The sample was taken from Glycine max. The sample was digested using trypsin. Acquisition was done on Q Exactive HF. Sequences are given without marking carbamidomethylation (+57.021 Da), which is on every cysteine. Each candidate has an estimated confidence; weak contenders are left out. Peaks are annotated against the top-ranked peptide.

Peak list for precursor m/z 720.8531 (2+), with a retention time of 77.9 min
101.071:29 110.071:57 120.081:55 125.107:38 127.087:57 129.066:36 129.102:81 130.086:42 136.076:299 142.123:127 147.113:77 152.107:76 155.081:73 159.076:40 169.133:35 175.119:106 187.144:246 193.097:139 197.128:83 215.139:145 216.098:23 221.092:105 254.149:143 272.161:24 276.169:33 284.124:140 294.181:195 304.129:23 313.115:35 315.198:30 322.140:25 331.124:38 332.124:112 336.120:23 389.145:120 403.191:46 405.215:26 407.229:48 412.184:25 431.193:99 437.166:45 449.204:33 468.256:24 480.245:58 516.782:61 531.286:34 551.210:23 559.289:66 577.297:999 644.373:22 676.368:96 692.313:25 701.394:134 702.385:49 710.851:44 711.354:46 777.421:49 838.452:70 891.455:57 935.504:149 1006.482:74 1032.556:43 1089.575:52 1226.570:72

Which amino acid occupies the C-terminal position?
K, lysine.

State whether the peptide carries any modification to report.
Negative.

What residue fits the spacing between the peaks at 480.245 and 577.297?
For a gap of 97.052, the match is proline (P), with residue mass 97.053.

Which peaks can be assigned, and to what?
147.113	y1
294.181	y2
480.245	y4
577.297	y5
676.368	y6
777.421	y7
891.455	y8
1006.482	y9
1226.570	y11
215.139	b2
272.161	b3
129.102	y1-18
130.086	y1-17
276.169	y2-18
405.215	y3-18
559.289	y5-18
197.128	b2-18
254.149	b3-18
187.144	a2
127.087	int(PG-28)
155.081	int(PG)
159.076	int(TG)
193.097	int(GY-28)
216.098	int(NT)
221.092	int(GY)
284.124	int(PGE)
304.129	int(TGY-18)
313.115	int(DNT-18)
322.140	int(TGY)
331.124	int(DNT)
336.120	int(GYD)
431.193	int(PGEF)
437.166	int(TGYD)
120.081	Imm-F
136.076	Imm-Y

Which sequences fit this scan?
LTGYDNTVPGEFK
ID confidence: 99%

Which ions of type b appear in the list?
b2 and b3.